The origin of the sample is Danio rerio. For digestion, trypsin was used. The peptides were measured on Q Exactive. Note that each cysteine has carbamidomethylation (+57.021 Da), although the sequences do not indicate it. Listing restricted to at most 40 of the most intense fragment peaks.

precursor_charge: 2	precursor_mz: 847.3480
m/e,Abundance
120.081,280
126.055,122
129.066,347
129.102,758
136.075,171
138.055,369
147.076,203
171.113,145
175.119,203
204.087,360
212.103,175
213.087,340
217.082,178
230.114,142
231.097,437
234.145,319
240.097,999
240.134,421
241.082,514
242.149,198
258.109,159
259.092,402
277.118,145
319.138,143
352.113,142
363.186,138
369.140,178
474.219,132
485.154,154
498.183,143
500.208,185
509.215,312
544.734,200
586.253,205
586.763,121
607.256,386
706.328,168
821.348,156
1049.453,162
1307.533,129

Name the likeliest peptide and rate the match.
EQEEEDIDVDEEKS 99%

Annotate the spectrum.
234.145 = y2+, 363.186 = y3+, 607.256 = y5+, 706.328 = y6+, 821.348 = y7+, 1049.453 = y9+, 1307.533 = y11+, 258.109 = b2+, 474.219 = y4-H2O+, 240.097 = b2-H2O+, 241.082 = b2-NH3+, 369.140 = b3-H2O+, 498.183 = b4-H2O+, 230.114 = a2+